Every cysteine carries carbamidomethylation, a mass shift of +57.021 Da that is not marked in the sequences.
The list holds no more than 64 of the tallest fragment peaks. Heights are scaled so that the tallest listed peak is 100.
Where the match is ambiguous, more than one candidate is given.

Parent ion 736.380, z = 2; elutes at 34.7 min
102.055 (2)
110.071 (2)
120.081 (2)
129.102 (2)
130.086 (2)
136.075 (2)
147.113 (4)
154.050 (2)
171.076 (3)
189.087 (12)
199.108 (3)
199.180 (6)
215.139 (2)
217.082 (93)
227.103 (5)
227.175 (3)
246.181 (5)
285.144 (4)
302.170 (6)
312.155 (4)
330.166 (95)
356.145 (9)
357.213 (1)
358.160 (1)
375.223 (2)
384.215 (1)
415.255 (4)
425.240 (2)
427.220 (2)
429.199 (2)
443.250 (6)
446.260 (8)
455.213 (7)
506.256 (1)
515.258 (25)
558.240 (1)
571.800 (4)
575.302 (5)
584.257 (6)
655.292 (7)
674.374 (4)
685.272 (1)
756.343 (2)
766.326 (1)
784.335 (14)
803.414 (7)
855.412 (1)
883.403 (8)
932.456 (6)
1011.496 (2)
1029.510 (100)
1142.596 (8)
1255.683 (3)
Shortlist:
- SELLPEEVEAEVK 0.99
Molecular formula: C64H106N14O25
Explained intensity: 91%
Precursor neutral mass: 1470.745 Da
Residues the ladder does not order: S1-E2
Identified fragments: 102.055 (Imm-E) | 129.102 (y1-18) | 130.086 (y1-17) | 147.113 (y1) | 189.087 (a2) | 199.108 (internal PE-28) | 199.180 (internal LL-28) | 217.082 (b2) | 227.103 (internal PE) | 227.175 (internal LL) | 246.181 (y2) | 302.170 (a3) | 312.155 (b3-18) | 330.166 (b3) | 356.145 (internal PEE) | 357.213 (y3-18) | 358.160 (internal EEV) | 375.223 (y3) | 415.255 (a4) | 425.240 (b4-18) | 429.199 (internal EVEA) | 443.250 (b4) | 446.260 (y4) | 455.213 (internal PEEV) | 506.256 (y9-18^2) | 515.258 (y9^2) | 571.800 (y10^2) | 575.302 (y5) | 584.257 (internal PEEVE) | 655.292 (internal PEEVEA) | 674.374 (y6) | 803.414 (y7) | 932.456 (y8) | 1011.496 (y9-18) | 1029.510 (y9) | 1142.596 (y10) | 1255.683 (y11)

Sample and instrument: Sample origin: Homo sapiens. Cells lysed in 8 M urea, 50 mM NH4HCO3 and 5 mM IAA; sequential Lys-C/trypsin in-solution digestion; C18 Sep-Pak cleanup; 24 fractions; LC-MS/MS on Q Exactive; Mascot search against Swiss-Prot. The sample: run type: fraction series; strain: Hep3B; material: cells; health: hepatocellular carcinoma; method: Q Exactive, data-dependent LC-MS/MS; fraction: fraction 16. Fragmentation = HCD.